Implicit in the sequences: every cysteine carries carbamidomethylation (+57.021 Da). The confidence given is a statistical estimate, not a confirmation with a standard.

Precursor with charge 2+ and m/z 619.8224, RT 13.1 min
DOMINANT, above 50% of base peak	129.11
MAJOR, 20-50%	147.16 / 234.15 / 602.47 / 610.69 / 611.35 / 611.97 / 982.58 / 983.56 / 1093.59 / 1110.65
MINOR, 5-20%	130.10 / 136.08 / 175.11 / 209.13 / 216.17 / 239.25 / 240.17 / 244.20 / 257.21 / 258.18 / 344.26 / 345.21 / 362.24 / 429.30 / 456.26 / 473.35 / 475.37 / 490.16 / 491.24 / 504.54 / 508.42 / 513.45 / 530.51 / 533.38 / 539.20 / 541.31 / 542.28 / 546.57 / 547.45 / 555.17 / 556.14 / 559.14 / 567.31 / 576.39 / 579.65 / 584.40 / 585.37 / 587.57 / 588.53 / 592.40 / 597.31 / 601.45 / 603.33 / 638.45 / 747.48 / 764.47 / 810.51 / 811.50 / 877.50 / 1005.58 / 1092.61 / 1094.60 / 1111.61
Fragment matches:
y1-H2O: 129.11
imm. Y: 136.08
y1: 147.16
y2-H2O: 216.17
y2: 234.15
b2-H2O: 239.25
b2-NH3: 240.17
b2: 257.21
y3-H2O: 344.26
y3-NH3: 345.21
y3: 362.24
b4: 429.30
y4: 475.37
b6-NH3: 584.40
b6: 601.45
p-H2O++: 610.69
y5: 638.45
b7-NH3: 747.48
b7: 764.47
y7: 810.51
y7 iso1: 811.50
b8: 877.50
y9: 982.58
y9 iso1: 983.56
b9: 1005.58
b10: 1092.61
y10-NH3: 1093.59
y10-NH3 iso1: 1094.60
y10: 1110.65
y10 iso1: 1111.61
Proposed sequence: KQGDTAYLQSK
Estimated probability: 99%
PTMs: none
Elemental formula: C53H87N15O19
Theoretical neutral mass: 1237.6303 Da
Precursor error: -0.0 ppm
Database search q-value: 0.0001
Source protein: MAM and LDL-receptor class A domain-containing protein 1-like (A0A913XHN7)
Position in protein: 1561-1571
Residues the ladder does not order: G3-D4, T5-A6

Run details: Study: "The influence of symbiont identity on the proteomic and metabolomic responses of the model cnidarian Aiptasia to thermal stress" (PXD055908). Species sampled: Exaiptasia diaphana. Sample details: material: host tissue fraction (symbionts removed). Digestion: trypsin. Tandem mass spectra were obtained on Orbitrap Fusion Lumos by means of HCD fragmentation. Fragment m/z values are accurate only to about 0.5.